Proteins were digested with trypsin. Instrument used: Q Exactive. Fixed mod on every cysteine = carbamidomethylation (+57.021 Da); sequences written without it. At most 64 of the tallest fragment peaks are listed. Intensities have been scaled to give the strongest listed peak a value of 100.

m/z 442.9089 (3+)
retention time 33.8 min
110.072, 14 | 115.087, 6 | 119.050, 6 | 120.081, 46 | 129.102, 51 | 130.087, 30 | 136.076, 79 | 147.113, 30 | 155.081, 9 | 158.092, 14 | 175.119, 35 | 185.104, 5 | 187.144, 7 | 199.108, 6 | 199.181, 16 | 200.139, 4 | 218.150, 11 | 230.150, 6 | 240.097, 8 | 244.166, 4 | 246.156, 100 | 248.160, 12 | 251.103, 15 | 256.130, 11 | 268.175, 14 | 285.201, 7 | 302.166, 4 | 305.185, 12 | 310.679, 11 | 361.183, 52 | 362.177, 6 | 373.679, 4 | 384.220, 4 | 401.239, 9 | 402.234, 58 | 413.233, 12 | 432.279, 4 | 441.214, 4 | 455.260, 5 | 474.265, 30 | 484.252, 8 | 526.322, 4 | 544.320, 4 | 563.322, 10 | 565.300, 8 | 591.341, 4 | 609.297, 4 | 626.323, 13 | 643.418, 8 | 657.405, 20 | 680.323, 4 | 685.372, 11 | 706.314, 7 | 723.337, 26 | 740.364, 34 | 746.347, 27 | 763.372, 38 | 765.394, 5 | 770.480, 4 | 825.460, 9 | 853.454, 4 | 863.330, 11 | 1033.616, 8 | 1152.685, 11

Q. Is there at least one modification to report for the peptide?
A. Nope.

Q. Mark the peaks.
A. y1 175.119, y2 246.156, y3 361.183, y4 474.265, b2 285.201, b5 626.323, b6 740.364, b7 853.454, y1-NH3 158.092, b2-NH3 268.175, b5-NH3 609.297, b6-NH3 723.337, b6-NH3^2 362.177, a7 825.460

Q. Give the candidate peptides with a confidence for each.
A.
- KRPEDNLIDAR (99%)